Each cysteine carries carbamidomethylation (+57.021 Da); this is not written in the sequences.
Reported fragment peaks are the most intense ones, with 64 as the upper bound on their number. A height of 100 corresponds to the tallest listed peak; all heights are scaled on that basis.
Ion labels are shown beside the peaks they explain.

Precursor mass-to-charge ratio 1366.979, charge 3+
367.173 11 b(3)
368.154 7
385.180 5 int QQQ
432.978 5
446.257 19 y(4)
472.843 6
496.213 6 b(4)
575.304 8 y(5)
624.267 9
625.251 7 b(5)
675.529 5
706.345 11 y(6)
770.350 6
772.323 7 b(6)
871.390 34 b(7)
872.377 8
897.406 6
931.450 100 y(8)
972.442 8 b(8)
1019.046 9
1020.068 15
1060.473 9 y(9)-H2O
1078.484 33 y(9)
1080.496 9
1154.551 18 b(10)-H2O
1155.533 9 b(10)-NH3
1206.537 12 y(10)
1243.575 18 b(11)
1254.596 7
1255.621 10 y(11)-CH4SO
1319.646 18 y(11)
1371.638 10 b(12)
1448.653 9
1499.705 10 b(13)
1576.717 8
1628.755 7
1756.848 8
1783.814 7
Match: TQHEEFVTSLAQQQQQQQQQQQQLQM[Oxidation]PQMEAEVK (0.90)
Modifications: oxidation on M26
Calculated mass: 4097.9171 Da
Explained intensity: 73%
Cleavages seen: 16 of 33
Source protein: Calcium homeostasis endoplasmic reticulum protein (CHERP, Q8IWX8)
Protein positions: 319-352

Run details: Source organism: Homo sapiens. Sample conditions: strain: K562; treatment: none (nuclear proteome); extract: nuclear extract, FASP digest; method: label-free, SAX fractionation; fraction: SAX pH 4. The sample was digested using trypsin. Peptides were fragmented with HCD.